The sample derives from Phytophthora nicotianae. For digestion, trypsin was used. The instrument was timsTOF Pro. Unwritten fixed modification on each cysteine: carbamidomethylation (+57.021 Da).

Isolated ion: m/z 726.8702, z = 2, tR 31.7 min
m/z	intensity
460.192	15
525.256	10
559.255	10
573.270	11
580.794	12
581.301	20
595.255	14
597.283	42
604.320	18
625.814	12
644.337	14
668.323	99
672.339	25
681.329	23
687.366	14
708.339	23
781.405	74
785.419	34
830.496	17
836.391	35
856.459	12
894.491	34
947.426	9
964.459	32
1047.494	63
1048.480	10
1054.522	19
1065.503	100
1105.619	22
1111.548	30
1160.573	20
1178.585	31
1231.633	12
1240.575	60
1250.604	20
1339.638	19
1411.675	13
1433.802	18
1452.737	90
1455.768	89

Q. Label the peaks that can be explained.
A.
597.283,y5
668.323,y6 +A
781.405,y7 +I
894.491,y8 +L
1054.522,y9 +C
1111.548,y10 +G
1240.575,y11 +E
1339.638,y12 +V
559.255,b5
672.339,b6 +L
785.419,b7 +I
856.459,b8 +A
604.320,y6-CH4SO
1452.737,p

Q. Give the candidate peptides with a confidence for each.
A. LVEGCLIAGFAM[Oxidation]R
Estimated confidence: 99%
Alternatives: -

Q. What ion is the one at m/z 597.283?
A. m/z 597.283 is due to y5, that is, the last 5 residues (GFAMR), charge 1+.